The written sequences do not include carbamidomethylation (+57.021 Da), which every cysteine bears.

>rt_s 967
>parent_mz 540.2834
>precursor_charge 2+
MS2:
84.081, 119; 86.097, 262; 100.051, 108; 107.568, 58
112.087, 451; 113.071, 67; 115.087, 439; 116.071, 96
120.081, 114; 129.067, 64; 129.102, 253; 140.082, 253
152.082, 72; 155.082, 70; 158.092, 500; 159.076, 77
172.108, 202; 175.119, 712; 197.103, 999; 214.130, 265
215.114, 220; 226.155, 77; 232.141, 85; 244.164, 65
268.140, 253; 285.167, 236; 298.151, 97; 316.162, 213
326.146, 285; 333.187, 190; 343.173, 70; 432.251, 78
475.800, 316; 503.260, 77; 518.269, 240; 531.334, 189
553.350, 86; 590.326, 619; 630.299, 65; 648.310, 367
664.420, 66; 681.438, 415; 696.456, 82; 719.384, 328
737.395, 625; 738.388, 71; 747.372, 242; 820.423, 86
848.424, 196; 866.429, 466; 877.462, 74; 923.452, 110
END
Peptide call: GREFGTVTGR
P(correct): 99%
Modifications: none
Calculated monoisotopic mass: 1078.5520 Da
Order not fixed by the main ion series: G1-R2, G5-T6
Fragment assignments:
m/z 112.087: imm R-NH3
m/z 120.081: imm F
m/z 158.092: y1-NH3
m/z 159.076: internal GT
m/z 175.119: y1
m/z 197.103: b2-NH3
m/z 214.130: b2
m/z 215.114: y2-NH3
m/z 232.141: y2
m/z 316.162: y3-NH3
m/z 326.146: b3-NH3
m/z 333.187: y3
m/z 343.173: b3
m/z 432.251: y4
m/z 503.260: y9-NH3++
m/z 590.326: y6
m/z 630.299: b6-H2O
m/z 648.310: b6
m/z 719.384: y7-H2O
m/z 737.395: y7
m/z 747.372: b7
m/z 848.424: b8
m/z 866.429: y8

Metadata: The biological material was derived from Hyphomicrobium sp. MC8b. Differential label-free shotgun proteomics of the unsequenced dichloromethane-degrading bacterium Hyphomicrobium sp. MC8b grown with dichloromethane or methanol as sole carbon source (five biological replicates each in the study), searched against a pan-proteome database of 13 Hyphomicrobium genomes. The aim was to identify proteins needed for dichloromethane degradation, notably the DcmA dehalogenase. The sample: strain: MC8b; material: cells; medium: mineral minimal medium; time: exponential phase; genome: PRJEB40967. The digest was prepared with trypsin. Acquired on Q Exactive HF.